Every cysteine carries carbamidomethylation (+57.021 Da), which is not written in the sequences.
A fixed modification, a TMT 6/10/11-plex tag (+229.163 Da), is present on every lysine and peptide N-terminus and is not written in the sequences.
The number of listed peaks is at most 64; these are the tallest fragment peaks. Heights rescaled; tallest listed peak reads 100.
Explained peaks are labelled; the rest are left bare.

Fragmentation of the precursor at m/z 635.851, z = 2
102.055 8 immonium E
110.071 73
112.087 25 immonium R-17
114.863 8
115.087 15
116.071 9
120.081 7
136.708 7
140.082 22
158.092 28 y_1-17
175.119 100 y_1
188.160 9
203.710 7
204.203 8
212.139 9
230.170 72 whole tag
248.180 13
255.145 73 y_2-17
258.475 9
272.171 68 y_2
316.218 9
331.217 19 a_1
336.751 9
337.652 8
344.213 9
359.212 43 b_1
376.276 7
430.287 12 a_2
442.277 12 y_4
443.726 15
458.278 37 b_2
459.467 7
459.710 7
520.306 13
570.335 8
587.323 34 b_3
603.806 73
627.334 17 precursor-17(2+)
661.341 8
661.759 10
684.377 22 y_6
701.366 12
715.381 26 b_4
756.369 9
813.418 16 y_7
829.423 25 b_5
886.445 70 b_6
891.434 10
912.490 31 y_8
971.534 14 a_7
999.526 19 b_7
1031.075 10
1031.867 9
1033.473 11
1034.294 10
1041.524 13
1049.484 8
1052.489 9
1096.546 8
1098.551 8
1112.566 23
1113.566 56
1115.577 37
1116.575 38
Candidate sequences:
  EVEQNGIPR 99%
Modified residues: only the fixed ones; Formula: C51[13C]4H92N15[15N]O18; Calculated monoisotopic mass: 1269.6880 Da; Intensity explained: 54%; Backbone bonds with an ion: 8 of 8; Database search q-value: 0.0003; From protein: Transmembrane and coiled-coil domains protein 1 (Tmcc1, Q69ZZ6); Position in protein: 304-312; Taxon: Mus musculus; Neutral mass: 1269.687 Da

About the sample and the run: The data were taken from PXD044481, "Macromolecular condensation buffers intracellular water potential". The sample was sourced from Mus musculus. Recorded for this sample: material: primary lung fibroblasts; tmt channels: control, hypoosmotic, hyperosmotic, low temperature, high temperature (duplicates) mixed in one run. The protease here was trypsin. Mass spectrometer Q Exactive, fragmentation HCD.